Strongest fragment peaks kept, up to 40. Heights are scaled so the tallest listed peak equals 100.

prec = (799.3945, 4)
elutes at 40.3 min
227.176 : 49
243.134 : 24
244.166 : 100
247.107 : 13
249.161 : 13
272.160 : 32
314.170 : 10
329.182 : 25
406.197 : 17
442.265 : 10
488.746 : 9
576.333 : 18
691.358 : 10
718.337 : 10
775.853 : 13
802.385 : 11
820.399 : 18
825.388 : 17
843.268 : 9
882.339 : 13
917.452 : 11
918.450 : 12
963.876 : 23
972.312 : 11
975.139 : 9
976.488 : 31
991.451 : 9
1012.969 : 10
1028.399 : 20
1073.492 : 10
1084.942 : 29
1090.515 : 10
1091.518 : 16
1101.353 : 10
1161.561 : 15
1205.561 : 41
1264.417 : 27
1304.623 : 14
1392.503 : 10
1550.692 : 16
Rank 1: [+57.0215]-TLGLYGKDQQEAALVDMVNDGVEDLRC[+57.0215]K
Match confidence: likely, 70%
Alternatives: none in contention
Precursor neutral mass: 3193.549 Da
Peaks accounted for:
244.166	a2
272.160	b2
329.182	b3
442.265	b4
488.746	y8 2+
576.333	y4
691.358	y5
718.337	y12 2+
775.853	y13 2+
802.385	y21 3+
820.399	y6
825.388	y14 2+
917.452	y16 2+
975.139	y26 3+
976.488	y8
1073.492	y9-H2O
1091.518	y9
1205.561	y10
1304.623	y11
1550.692	y13

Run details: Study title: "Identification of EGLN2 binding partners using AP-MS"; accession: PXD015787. The sample material stems from Homo sapiens. Sample conditions: material: cell lysate GST pull-down; extract: GST affinity purification, tryptic peptides. Protein digestion was performed with trypsin. MS/MS on Q Exactive, fragmentation by HCD.